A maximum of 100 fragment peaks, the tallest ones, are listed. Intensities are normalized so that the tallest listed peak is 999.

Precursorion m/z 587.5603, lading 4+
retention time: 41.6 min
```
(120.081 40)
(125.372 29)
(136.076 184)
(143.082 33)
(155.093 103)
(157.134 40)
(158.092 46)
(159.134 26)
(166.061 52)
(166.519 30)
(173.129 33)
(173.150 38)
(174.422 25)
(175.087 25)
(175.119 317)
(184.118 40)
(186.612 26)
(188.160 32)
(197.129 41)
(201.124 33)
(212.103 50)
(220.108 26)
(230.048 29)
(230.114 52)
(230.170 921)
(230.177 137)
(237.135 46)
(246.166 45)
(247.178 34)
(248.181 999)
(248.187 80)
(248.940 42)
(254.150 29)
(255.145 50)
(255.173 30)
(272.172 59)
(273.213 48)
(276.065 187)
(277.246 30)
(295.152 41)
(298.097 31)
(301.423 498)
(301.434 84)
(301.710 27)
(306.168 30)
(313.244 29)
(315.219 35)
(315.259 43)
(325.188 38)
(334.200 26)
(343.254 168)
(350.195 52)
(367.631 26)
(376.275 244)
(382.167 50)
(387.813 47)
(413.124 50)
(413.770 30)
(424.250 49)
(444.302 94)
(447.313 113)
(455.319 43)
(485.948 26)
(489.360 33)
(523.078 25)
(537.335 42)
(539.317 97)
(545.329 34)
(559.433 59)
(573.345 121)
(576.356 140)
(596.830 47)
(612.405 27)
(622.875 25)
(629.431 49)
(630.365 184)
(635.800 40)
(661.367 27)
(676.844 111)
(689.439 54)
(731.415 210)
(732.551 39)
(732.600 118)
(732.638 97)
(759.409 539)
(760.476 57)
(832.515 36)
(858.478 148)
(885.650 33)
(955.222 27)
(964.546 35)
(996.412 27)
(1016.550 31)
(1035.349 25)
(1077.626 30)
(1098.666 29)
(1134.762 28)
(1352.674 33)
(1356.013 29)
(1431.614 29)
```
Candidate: [TMT6plex]-ITEGEVHC[Carbamidomethyl]DIYGDK[TMT6plex]PR [99%]
Mods: a TMT 6/10/11-plex tag on the N-terminus, carbamidomethylation on C8 and a TMT 6/10/11-plex tag on K14
Elemental formula: C96[13C]8H165N25[15N]2O32S
Cleavages seen: 13 of 15
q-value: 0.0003
Source protein: GATOR1 complex protein DEPDC5 (Depdc5, P61460)
Residues: 949-964
Precursor neutral mass: 2346.212 Da
Order not fixed by the main ion series: Y11-D13
Peak labels: 136.076 (Imm-Y); 158.092 (y1-NH3+); 175.119 (y1+); 230.170 (intact tag); 255.145 (y2-NH3+); 272.172 (y2+); 315.219 (y3++); 315.259 (a1+); 343.254 (b1+); 413.124 (int(HC[Carbamidomethyl]D)); 444.302 (b2+); 539.317 (y7++); 573.345 (b3+); 596.830 (y8++); 612.405 (y3-NH3+); 629.431 (y3+); 630.365 (b4+); 635.800 (b9++); 676.844 (y9++); 731.415 (a5+); 759.409 (b5+); 858.478 (b6+); 964.546 (y6+); 1077.626 (y7+); 1352.674 (y9+)

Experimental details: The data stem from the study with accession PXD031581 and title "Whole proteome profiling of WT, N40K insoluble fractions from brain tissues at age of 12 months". Species sampled: Mus musculus. For digestion, trypsin was used. Spectra from Q Exactive HF, fragmentation method HCD.